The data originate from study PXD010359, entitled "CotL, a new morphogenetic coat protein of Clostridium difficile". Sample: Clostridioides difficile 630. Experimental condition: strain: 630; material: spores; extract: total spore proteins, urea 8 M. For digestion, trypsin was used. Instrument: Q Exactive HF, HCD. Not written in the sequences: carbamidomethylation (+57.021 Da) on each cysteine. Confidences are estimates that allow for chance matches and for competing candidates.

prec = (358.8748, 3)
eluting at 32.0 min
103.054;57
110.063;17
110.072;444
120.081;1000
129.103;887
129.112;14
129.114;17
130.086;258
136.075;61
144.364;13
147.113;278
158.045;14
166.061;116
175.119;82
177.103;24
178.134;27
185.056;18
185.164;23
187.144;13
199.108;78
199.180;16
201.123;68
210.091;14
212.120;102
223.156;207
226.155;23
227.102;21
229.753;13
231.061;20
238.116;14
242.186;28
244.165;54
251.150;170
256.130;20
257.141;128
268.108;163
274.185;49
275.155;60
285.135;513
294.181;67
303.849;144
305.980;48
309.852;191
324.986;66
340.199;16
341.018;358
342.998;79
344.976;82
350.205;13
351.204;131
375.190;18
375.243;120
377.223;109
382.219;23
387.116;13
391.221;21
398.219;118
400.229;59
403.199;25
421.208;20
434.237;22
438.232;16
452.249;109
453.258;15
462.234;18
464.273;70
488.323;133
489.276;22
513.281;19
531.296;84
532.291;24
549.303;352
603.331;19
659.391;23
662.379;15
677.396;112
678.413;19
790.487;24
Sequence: FHIKPTGFK
Estimated confidence: 99%
Formula: C53H79N13O11 | Share of listed intensity explained: 69% | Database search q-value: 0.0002 | Protein: S-adenosylmethionine-dependent methyltransferase domain-containing protein (CD630_35810, Q181I3) | Precursor neutral mass: 1073.603 Da | Order taken from the database: none
Peak assignments: imm. F (120.081), y1-H2O (129.103), b2 (285.135), imm. H (110.072), y5 (549.303), y1 (147.113), y1-NH3 (130.086), internal HI-CO (223.156), y8+++ (309.852), internal HI (251.150), y3 (351.204), a2 (257.141), b3 (398.219), y6 (677.396), y4 (452.249), y5-H2O (531.296), internal PT (199.108), y8++ (464.273), y2 (294.181), y5++ (275.155), internal IK (242.186), internal PTGF (403.199), y7 (790.487), y6-H2O (659.391), internal KP (226.155), b7-H2O++ (382.219), y4-H2O (434.237), b7++ (391.221), internal PTG (256.130)